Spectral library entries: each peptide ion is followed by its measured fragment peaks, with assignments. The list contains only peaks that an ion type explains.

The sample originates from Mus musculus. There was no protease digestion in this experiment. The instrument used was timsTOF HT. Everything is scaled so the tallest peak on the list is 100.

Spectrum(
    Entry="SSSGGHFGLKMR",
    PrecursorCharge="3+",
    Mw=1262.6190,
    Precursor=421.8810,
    msms=[
    (244.0906, 7, "b3-H2O"),
    (252.1098, 6, "internal GGH"),
    (399.1791, 11, "internal GGHF"),
    (434.2524, 16, "y3"),
    (444.7476, 42, "y7++"),
    (473.2591, 24, "y8++"),
    (501.7693, 44, "y9++"),
    (536.2780, 14, "y10-H2O++"),
    (545.2865, 98, "y10++"),
    (547.3402, 21, "y4"),
    (579.7944, 9, "y11-H2O++"),
    (587.3314, 8, "y5-NH3"),
    (588.8020, 31, "y11++"),
    (604.3612, 100, "y5"),
    (734.4045, 9, "y6-NH3"),
    (751.4305, 79, "y6"),
    (1002.5331, 7, "y9")
]
)
ID confidence: confident, 99%